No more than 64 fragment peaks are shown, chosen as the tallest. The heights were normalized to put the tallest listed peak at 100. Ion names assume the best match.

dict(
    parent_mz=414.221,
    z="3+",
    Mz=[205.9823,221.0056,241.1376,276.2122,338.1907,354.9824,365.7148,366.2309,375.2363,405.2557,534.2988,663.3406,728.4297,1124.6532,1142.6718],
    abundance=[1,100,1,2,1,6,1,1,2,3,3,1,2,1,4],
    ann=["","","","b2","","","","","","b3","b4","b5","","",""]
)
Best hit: R(+6.02)IEEEQK(+4.03)S(+79.97)K(+4.03), probability 0.80
Observed mass: 1239.641 Da

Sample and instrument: The sample originates from Homo sapiens. Proteins were proteolysed with trypsin. The data come from Q Exactive HF-X. Charge deconvolution was applied to those fragments whose charge was readable.